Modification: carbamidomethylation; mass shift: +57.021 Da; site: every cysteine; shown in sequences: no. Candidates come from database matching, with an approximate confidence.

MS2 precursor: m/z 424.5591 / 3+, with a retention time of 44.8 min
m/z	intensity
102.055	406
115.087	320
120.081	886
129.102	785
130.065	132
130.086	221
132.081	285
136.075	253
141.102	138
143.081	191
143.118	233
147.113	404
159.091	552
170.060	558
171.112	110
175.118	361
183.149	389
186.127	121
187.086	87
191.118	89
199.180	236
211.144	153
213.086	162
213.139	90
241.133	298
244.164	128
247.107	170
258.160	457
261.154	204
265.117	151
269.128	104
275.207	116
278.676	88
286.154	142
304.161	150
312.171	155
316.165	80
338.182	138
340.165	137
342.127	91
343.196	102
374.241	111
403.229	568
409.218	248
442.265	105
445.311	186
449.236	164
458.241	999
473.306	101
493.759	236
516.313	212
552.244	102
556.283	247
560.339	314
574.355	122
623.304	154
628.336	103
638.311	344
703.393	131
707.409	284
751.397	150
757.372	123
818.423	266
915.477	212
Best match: WVAPDEEGLKK - 0.99
Molecular formula: C58H90N14O18; Precursor error: -0.2 ppm; Taxon: Marchantia polymorpha
Matched peaks: 102.06 (imm E), 129.10 (y1-H2O), 130.09 (y1-NH3), 147.11 (y1), 159.09 (imm W), 258.16 (a2), 275.21 (y2), 278.68 (y5-H2O²⁺), 286.15 (b2), 342.13 (internal-PDE), 343.20 (y6-H2O²⁺), 445.31 (y4), 449.24 (y8-H2O²⁺), 458.24 (y8²⁺), 493.76 (y9²⁺), 574.36 (y5), 703.39 (y6), 818.42 (y7), 915.48 (y8)
Another precursor seems to contribute: AAFSVINK, 2+, precursor 425.24. Ions: 143.08 (b2), 261.15 (y2), 374.24 (y3), 473.31 (y4), 560.34 (y5), 707.41 (y6)

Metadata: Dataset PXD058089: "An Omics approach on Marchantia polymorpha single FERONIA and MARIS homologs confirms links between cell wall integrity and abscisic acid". The sample was obtained from Marchantia polymorpha. The digest was prepared with trypsin. The fragmentation method was HCD, and the measurements were made on Q Exactive Plus.